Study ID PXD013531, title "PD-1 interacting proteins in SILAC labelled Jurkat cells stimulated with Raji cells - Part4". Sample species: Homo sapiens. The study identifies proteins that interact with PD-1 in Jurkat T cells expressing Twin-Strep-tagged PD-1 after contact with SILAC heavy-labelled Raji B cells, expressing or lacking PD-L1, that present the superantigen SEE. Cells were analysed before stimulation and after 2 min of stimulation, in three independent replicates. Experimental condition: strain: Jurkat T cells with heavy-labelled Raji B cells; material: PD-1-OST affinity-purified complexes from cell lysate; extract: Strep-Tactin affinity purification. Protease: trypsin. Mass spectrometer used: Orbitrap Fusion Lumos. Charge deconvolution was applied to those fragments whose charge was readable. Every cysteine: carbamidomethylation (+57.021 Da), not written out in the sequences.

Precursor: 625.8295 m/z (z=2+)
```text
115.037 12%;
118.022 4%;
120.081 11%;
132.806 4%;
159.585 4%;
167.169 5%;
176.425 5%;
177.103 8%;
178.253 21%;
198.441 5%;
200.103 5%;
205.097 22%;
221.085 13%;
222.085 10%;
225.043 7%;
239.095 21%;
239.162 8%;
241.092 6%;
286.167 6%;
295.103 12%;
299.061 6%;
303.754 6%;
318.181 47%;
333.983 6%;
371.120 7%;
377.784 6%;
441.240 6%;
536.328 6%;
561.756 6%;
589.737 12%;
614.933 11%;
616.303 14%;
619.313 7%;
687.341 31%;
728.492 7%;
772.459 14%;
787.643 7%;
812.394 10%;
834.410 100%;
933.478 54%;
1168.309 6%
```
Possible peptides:
- GFLVFAGCLMK[Label:13C(6)15N(2)]	confident, 99%
Mods: a heavy SILAC label on K11 | Formula: C52[13C]6H91N11[15N]2O13S2 | Calculated mass: 1249.6443 Da | Precursor error: +0.1 ppm | Share of listed intensity explained: 52% | Protein's organism: Homo sapiens | Observed mass: 1249.644 Da
Peak assignments:
- 286.17: y2
- 616.30: y5
- 687.34: y6
- 834.41: y7
- 933.48: y8
- 205.10: b2
- 318.18: b3
- 177.10: a2
- 120.08: imm F